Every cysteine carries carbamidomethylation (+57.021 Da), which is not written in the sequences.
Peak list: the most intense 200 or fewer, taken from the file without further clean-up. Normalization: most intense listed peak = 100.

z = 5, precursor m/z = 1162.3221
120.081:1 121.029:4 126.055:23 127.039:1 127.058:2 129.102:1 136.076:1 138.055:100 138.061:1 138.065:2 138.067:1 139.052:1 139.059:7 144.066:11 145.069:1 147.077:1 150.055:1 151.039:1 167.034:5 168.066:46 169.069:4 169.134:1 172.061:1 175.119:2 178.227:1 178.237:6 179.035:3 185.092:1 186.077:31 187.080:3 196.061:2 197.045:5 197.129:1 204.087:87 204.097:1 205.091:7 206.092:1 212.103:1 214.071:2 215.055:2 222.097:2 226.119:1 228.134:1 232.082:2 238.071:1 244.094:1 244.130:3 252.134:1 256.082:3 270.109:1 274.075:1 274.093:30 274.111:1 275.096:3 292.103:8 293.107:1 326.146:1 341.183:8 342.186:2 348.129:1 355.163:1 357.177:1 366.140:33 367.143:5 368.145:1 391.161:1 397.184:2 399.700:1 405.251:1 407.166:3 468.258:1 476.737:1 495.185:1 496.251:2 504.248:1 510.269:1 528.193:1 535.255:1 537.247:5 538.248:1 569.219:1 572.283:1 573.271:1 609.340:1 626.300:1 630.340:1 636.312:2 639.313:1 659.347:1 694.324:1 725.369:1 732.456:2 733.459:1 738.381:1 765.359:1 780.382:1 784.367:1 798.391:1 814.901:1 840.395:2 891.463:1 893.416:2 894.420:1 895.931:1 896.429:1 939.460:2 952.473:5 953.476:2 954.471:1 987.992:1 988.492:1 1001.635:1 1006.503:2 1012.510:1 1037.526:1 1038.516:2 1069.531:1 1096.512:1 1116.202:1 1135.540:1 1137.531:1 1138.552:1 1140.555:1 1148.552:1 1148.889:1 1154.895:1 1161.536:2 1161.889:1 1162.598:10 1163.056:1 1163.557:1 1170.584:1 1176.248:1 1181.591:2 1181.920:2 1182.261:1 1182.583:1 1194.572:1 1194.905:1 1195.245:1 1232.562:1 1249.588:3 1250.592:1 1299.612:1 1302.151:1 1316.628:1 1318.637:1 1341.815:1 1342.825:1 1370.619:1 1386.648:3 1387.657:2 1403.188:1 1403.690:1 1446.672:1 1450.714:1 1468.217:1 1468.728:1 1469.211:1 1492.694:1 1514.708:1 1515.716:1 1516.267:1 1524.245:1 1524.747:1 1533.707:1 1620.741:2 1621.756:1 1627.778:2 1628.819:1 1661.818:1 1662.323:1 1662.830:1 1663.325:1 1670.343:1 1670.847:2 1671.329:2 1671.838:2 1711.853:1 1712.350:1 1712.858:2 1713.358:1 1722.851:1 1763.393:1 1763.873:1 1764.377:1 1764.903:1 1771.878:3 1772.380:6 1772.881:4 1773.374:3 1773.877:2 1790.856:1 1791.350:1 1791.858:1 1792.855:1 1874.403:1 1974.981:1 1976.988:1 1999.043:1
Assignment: unknown
Observed mass: 5806.574 Da

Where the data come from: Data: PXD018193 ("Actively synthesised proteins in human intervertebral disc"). Origin (species): Homo sapiens. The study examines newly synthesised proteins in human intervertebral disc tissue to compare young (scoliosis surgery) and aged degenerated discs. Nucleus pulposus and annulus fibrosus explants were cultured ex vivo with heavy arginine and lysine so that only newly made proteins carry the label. Sample conditions: material: annulus fibrosus; clinical group: adolescent idiopathic scoliosis (young, non-degenerated); treatment: ex vivo explant culture with heavy arginine and lysine in hypoxia (1% oxygen); time: 7 days; medium: arginine- and lysine-free alpha-MEM with 10% dialysed FBS, Arg6 and Lys4. Proteins were cut into peptides with trypsin. Run on Orbitrap Fusion Lumos, fragmented with HCD.